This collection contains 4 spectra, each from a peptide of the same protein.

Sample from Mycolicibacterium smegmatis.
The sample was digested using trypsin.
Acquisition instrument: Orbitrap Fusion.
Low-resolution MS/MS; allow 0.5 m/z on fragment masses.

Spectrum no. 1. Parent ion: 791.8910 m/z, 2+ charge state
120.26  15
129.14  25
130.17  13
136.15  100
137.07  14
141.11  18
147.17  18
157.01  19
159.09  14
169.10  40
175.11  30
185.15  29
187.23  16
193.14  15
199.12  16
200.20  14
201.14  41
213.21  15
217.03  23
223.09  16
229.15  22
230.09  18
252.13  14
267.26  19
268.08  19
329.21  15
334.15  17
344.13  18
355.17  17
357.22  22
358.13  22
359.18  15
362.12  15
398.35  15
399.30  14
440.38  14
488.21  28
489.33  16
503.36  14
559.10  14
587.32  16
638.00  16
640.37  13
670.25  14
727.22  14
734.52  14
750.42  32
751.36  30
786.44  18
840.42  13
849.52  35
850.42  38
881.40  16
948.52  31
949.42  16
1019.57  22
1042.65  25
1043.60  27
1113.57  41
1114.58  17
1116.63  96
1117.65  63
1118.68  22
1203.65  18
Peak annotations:
- y1, 175.11
- y4, 488.21
- y6, 750.42
- y7, 849.52
- y8, 948.52
- y9, 1019.57
- y10, 1116.63
- y10 2+, 559.10
- y11, 1203.65
- b2, 217.03
- b2-H2O, 199.12
- b3-H2O, 362.12
- immonium Y, 136.15
- y8 iso1, 949.42
- y10 iso1, 1117.65
Peptide matches:
- ESYSPAVVFDEALR - high

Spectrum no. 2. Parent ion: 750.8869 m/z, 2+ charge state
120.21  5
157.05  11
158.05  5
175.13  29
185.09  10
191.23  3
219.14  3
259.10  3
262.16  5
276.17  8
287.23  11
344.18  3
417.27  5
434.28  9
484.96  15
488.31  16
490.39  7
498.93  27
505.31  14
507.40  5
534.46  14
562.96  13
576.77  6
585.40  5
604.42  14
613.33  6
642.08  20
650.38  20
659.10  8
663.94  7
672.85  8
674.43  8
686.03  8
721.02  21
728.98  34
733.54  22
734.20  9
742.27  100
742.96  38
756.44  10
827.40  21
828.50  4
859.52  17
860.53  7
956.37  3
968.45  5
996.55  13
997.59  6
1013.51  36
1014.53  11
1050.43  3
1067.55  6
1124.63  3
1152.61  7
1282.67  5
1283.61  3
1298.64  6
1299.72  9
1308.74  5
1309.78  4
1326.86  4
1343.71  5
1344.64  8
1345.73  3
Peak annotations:
- y1, 175.13
- y2, 276.17
- y4, 434.28
- y5, 505.31
- y7, 756.44
- y8, 827.40
- y9, 956.37
- y10, 1013.51
- y10 2+, 507.40
- y11 2+, 585.40
- y12 2+, 659.10
- b2, 185.09
- b4, 488.31
- b6, 674.43
- b8, 859.52
- b9, 996.55
- b10, 1067.55
- b10 2+, 534.46
- b11, 1124.63
- b11 2+, 562.96
- b12 2+, 613.33
- y2-NH3, 259.10
- y4-NH3, 417.27
- y11-NH3, 1152.61
- y12-NH3, 1299.72
- b13-H2O, 1308.74
- a9, 968.45
- y1-H2O or a2, 157.05
- parent-H2O 2+, 742.27
- immonium F, 120.21
- y8 iso1, 828.50
- b8 iso1, 860.53
- b9 iso1, 997.59
- y10 iso1, 1014.53
Peptide matches:
- LAFRGEANHAGTTR - high

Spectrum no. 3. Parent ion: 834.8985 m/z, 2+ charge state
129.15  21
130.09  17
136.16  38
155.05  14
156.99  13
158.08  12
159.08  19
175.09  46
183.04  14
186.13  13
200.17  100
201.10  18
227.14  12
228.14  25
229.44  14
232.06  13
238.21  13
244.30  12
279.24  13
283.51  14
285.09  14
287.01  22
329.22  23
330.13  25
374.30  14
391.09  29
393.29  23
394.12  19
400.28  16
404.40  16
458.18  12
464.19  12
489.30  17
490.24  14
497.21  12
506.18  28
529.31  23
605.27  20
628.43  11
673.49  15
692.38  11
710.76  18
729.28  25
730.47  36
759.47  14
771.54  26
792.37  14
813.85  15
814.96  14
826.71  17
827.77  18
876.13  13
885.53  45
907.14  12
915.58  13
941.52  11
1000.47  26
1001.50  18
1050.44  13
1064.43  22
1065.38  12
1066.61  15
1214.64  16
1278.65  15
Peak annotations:
- y1, 175.09
- y3, 393.29
- y6, 692.38
- y10, 1064.43
- y12, 1278.65
- b2, 228.14
- b3, 391.09
- b4, 506.18
- b5, 605.27
- y1-H2O, 156.99
- a2, 200.17
- immonium Y, 136.16
- y10 iso1, 1065.38
Peptide matches:
- NLYDVDGVTVAEAM[Oxidation]R - high

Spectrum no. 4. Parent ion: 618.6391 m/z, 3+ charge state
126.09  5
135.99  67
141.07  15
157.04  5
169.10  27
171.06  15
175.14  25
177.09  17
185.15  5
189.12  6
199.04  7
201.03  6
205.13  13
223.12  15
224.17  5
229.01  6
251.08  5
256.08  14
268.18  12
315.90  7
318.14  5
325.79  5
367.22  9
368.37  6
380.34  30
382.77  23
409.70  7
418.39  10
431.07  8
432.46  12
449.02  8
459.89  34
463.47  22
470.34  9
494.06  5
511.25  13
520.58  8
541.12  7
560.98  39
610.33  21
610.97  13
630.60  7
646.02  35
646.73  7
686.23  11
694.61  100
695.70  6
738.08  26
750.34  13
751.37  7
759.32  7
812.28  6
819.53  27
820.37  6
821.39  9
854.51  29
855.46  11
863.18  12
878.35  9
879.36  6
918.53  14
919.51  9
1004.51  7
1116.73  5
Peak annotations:
- y1, 175.14
- y5 2+, 315.90
- y6, 759.32
- y8 2+, 511.25
- y9 2+, 560.98
- y10 2+, 610.33
- y11 2+, 646.02
- y11 3+, 431.07
- y12 2+, 694.61
- y12 3+, 463.47
- y13 2+, 738.08
- y14 2+, 819.53
- y15 2+, 863.18
- y1-H2O, 157.04
- y8-NH3, 1004.51
- b2-H2O, 199.04
- b4-H2O, 449.02
- a2, 189.12
- b3 or y6 2+, 380.34
- immonium Y, 135.99
Peptide matches:
- ESYSPAVVFDEALRDR - high

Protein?
N-carbamoyl-L-amino acid hydrolase (MSMEG_1180, A0QRN4).

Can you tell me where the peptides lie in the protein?
NLYDVDGVTVAEAMR (150-164), LAFRGEANHAGTTR (218-231), ESYSPAVVFDEALR (320-333), ESYSPAVVFDEALRDR (320-335).

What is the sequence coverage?
45 of 404 residues covered (11%).